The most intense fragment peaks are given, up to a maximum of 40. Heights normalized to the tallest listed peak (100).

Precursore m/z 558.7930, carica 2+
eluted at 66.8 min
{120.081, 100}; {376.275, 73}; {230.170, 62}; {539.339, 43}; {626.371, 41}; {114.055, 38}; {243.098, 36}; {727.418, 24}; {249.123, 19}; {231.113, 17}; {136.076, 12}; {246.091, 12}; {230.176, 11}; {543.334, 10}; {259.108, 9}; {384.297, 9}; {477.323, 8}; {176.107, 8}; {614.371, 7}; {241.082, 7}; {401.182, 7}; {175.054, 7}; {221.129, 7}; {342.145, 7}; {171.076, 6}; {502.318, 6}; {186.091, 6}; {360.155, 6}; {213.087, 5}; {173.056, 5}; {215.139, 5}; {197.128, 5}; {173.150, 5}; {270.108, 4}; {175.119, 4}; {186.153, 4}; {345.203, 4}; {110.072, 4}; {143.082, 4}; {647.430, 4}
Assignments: y1 +K(+229.16) 376.275 | y2 +Y 539.339 | y3 +S 626.371 | y4 +T 727.418 | b1 +(+42.01)-A 114.055 | b2 +E 243.098 | int. FT-CO 221.129 | int. FT-H2O 231.113 | int. FT 249.123 | immonium F 120.081 | immonium Y 136.076 | whole tag 230.170
Match: (+42.01)-AEFTSYK(+229.16)
Certainty: 99%
Modifications: acetylation on the N-terminus and a TMT 6/10/11-plex tag on K7
Formula: C49[13C]4H78N9[15N]O16
Theoretical neutral mass: 1115.5702 Da
Intensity explained: 72%
Backbone bonds with an ion: 6 of 6
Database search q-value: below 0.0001
From protein: Leucine zipper protein 1 (LUZP1, Q86V48)
Residues: 2-8
Measured neutral mass: 1115.571 Da

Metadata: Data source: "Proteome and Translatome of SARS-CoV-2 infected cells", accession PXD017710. Sample source (organism): Homo sapiens. Sample conditions: run type: fraction series; material: cells; fraction: 2. Peptides were produced with trypsin as the protease. The fragmentation method was HCD, and the measurements were made on Q Exactive HF.